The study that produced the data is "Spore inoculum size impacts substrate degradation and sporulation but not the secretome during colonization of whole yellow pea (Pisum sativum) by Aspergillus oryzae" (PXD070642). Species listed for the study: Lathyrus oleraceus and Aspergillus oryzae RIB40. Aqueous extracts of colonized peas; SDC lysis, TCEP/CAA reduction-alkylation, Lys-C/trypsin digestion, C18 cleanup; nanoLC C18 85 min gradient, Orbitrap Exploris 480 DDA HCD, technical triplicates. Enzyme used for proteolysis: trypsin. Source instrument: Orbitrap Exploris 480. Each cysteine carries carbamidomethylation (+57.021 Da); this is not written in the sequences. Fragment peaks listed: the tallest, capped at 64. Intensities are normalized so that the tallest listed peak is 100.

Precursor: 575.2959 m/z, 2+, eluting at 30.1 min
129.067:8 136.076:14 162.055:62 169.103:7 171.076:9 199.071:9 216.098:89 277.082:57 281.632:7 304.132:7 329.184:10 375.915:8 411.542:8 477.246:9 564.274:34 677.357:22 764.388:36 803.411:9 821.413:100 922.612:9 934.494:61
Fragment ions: y4 = 477.246; y5 +S = 564.274; y6 +L = 677.357; y7 +S = 764.388; y8 +G = 821.413; y9 +L = 934.494; b2 +TN = 216.098; b3 +L = 329.184; y8-H2O = 803.411; b2-NH3 = 199.071
Potential peptides:
- TNLGSLSTNSR, near certain
Mods: none
Formula: C45H80N16O19
Monoisotopic mass: 1148.5786 Da
Share of listed intensity explained: 66%
Protein match: Riboflavin synthase (AO090001000426, Q2UNB9)
Position in protein: 77-87
Organism: Aspergillus oryzae
Observed mass: 1148.577 Da
Order taken from the database: T1-N2, T8-R11